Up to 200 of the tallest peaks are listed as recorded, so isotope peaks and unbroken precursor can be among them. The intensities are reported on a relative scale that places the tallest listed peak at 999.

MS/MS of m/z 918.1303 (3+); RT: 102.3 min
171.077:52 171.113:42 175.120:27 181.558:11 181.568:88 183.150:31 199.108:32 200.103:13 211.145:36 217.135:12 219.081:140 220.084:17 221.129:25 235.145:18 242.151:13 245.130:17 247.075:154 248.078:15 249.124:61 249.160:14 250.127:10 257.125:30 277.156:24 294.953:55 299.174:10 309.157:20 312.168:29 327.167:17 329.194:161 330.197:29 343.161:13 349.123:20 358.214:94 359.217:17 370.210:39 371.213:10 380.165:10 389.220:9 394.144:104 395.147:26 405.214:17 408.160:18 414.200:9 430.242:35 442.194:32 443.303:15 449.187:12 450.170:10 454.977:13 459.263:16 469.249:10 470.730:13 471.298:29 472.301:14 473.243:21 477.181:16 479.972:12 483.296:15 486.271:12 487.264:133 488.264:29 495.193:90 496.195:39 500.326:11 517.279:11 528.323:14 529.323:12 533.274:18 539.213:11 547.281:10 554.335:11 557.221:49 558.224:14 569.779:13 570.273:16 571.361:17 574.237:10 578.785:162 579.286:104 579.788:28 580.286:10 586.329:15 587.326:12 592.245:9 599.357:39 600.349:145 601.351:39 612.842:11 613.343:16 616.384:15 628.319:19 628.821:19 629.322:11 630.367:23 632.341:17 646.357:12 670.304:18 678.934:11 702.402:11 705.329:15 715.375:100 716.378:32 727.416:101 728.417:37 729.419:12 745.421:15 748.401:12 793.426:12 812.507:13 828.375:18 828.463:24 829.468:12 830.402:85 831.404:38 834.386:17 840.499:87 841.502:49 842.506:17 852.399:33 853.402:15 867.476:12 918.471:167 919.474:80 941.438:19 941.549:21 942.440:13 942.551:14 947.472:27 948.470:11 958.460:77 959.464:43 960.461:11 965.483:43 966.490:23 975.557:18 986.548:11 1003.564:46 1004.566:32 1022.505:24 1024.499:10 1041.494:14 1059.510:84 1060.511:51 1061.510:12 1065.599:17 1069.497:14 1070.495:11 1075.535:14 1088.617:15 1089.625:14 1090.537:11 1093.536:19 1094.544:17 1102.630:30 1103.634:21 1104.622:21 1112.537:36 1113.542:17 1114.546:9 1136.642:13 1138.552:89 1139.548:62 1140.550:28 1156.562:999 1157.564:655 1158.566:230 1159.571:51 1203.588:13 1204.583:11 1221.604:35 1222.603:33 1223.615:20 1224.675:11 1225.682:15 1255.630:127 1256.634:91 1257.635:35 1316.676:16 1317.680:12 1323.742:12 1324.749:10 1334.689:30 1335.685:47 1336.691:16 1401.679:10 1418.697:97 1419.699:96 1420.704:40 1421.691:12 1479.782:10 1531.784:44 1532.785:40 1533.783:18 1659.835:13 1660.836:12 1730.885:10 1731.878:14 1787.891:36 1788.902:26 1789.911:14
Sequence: DMFTPLFLGAQLYVPTQDDIGTPGR
Estimated confidence: 99%
Chemical formula: C125H190N30O38S
Calculated mass: 2751.3578 Da
Intensity explained: 78%
Bonds covered: 22 of 24
Protein match: L-2-aminoadipate reductase (LYS2, P07702)
Residues the ladder does not order: D1-M2, P23-G24
Labelled peaks: {"175.120": "y1", "329.194": "y3", "430.242": "y4", "487.264": "y5", "600.349": "y6", "715.375": "y7", "830.402": "y8", "958.460": "y9", "1059.510": "y10", "1156.562": "y11", "578.785": "y11^2", "1255.630": "y12", "628.319": "y12^2", "1418.697": "y13", "1531.784": "y14", "1659.835": "y15", "1730.885": "y16", "1787.891": "y17", "247.075": "b2", "394.144": "b3", "495.193": "b4", "592.245": "b5", "705.329": "b6", "852.399": "b7", "965.483": "b8", "1022.505": "b9", "1093.536": "b10", "1221.604": "b11", "1334.689": "b12", "312.168": "y3-NH3", "469.249": "y5-H2O", "941.438": "y9-NH3", "470.730": "y9-H2O^2", "1041.494": "y10-H2O", "1138.552": "y11-H2O", "569.779": "y11-H2O^2", "570.273": "y11-NH3^2", "1401.679": "y13-NH3", "477.181": "b4-H2O", "574.237": "b5-H2O", "834.386": "b7-H2O", "947.472": "b8-H2O", "1075.535": "b10-H2O", "1203.588": "b11-H2O", "1316.676": "b12-H2O", "219.081": "a2", "171.113": "int(LG)", "183.150": "int(PL-CO)", "199.108": "int(TP)", "200.103": "int(AQ)", "211.145": "int(PL)", "221.129": "int(FT-CO)", "242.151": "int(QL)", "249.124": "int(FT)", "249.160": "int(LY-CO)", "257.125": "int(GAQ)", "277.156": "int(LY)", "309.157": "int(PTQ-H2O)", "327.167": "int(PTQ)", "358.214": "int(PLF)", "370.210": "int(LGAQ)", "380.165": "int(MFT)", "389.220": "int(FLGA)", "405.214": "int(QLY)", "442.194": "int(PTQD)", "459.263": "int(FTPL)", "471.298": "int(PLFL)", "528.323": "int(PLFLG)", "557.221": "int(PTQDD)", "599.357": "int(PLFLGA)", "670.304": "int(PTQDDI)", "220.084": "a2 isotope", "248.078": "b2 isotope", "250.127": "int(FT) isotope", "330.197": "y3 isotope", "359.217": "int(PLF) isotope", "371.213": "int(LGAQ) isotope", "395.147": "b3 isotope", "472.301": "int(PLFL) isotope", "488.264": "y5 isotope", "496.195": "b4 isotope", "558.224": "int(PTQDD) isotope", "579.286": "y11^2 isotope", "579.788": "y11^2 2nd isotope", "580.286": "y11^2 3rd isotope", "601.351": "y6 isotope", "628.821": "y12^2 isotope", "629.322": "y12^2 2nd isotope", "716.378": "y7 isotope", "831.404": "y8 isotope", "853.402": "b7 isotope", "942.440": "y9-NH3 isotope", "948.470": "b8-H2O isotope", "959.464": "y9 isotope", "960.461": "y9 2nd isotope", "966.490": "b8 isotope", "1060.511": "y10 isotope", "1061.510": "y10 2nd isotope", "1094.544": "b10 isotope", "1139.548": "y11-H2O isotope", "1140.550": "y11-H2O 2nd isotope", "1157.564": "y11 isotope", "1158.566": "y11 2nd isotope", "1159.571": "y11 3rd isotope", "1204.583": "b11-H2O isotope", "1222.603": "b11 isotope", "1223.615": "b11 2nd isotope", "1256.634": "y12 isotope", "1257.635": "y12 2nd isotope", "1317.680": "b12-H2O isotope", "1335.685": "b12 isotope", "1336.691": "b12 2nd isotope", "1419.699": "y13 isotope", "1420.704": "y13 2nd isotope", "1532.785": "y14 isotope", "1533.783": "y14 2nd isotope", "1660.836": "y15 isotope", "1731.878": "y16 isotope", "1788.902": "y17 isotope", "1789.911": "y17 2nd isotope"}

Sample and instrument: The sample was taken from Saccharomyces cerevisiae. Conditions of this sample: material: cells; medium: medium lacking leucine and uracil. Proteins were proteolysed with trypsin. Spectra were recorded on Orbitrap Eclipse using HCD fragmentation.